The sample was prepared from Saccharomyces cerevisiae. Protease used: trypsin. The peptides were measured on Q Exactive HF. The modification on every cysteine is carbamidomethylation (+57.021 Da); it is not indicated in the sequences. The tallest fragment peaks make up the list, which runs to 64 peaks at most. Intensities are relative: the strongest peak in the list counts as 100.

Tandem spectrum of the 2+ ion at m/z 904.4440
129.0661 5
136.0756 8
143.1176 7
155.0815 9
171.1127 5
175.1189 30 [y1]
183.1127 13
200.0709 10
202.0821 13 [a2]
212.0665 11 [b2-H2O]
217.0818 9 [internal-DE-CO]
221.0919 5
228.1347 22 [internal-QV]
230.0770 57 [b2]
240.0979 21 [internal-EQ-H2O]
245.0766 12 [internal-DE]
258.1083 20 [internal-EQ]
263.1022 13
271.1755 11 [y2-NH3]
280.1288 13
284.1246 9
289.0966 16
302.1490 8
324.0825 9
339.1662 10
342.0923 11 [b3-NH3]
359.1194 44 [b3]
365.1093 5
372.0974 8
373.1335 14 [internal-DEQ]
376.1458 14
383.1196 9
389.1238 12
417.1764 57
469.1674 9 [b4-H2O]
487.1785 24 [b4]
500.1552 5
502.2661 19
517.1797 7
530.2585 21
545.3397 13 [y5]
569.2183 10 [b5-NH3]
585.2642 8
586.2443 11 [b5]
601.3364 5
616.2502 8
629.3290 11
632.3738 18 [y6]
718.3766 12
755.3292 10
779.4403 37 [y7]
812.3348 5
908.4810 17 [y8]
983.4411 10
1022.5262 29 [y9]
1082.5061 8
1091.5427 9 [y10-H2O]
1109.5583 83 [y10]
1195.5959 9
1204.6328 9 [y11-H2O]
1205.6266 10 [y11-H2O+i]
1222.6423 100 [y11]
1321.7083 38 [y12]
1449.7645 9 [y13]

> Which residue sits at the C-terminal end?
Arginine (R).

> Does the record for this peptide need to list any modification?
Modifications to report: none.

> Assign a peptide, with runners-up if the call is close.
- NDEQVLSNEFSGSLLR (99%)

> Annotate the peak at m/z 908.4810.
The identity of the m/z 908.4810 peak is y8: the last 8 residues (EFSGSLLR), charge 1+.